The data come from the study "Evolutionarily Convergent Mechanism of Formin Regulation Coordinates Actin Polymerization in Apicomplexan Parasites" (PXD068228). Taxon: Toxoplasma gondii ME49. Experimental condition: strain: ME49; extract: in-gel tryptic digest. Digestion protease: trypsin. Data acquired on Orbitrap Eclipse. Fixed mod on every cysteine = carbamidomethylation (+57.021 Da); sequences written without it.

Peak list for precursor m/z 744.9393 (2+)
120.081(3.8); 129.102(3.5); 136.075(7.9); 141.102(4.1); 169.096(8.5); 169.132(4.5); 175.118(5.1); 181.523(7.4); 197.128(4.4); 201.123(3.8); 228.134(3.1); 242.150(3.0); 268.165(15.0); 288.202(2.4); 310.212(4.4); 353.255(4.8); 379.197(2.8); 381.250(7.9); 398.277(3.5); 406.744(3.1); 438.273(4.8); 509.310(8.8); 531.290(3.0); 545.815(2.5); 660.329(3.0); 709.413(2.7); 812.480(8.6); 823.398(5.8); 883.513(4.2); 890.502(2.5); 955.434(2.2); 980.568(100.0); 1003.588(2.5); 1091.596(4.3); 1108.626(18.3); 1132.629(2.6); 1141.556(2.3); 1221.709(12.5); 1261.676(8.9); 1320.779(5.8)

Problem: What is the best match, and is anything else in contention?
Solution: APVLQPAPWLQLR
Probability: 99%

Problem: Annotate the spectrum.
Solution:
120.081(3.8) unassigned; 129.102(3.5) unassigned; 136.075(7.9) unassigned; 141.102(4.1) a2; 169.096(8.5) b2; 169.132(4.5) internal-PV-CO; 175.118(5.1) y1; 181.523(7.4) unassigned; 197.128(4.4) internal-PV; 201.123(3.8) unassigned; 228.134(3.1) unassigned; 242.150(3.0) internal-LQ; 268.165(15.0) b3; 288.202(2.4) y2; 310.212(4.4) internal-PVL; 353.255(4.8) a4; 379.197(2.8) unassigned; 381.250(7.9) b4; 398.277(3.5) unassigned; 406.744(3.1) y6²⁺; 438.273(4.8) internal-PVLQ; 509.310(8.8) b5; 531.290(3.0) unassigned; 545.815(2.5) unassigned; 660.329(3.0) unassigned; 709.413(2.7) y12²⁺; 812.480(8.6) y6; 823.398(5.8) unassigned; 883.513(4.2) y7; 890.502(2.5) unassigned; 955.434(2.2) unassigned; 980.568(100.0) y8; 1003.588(2.5) unassigned; 1091.596(4.3) y9-NH3; 1108.626(18.3) y9; 1132.629(2.6) unassigned; 1141.556(2.3) unassigned; 1221.709(12.5) y10; 1261.676(8.9) unassigned; 1320.779(5.8) y11

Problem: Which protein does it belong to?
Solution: Transmembrane protein (TGME49_209170, A0A125YYQ0), residues 152 to 164.

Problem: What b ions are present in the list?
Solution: b2, b3, b4 and b5.

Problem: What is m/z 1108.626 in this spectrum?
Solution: m/z 1108.626 is y9: the last 9 residues (QPAPWLQLR), charge 1+.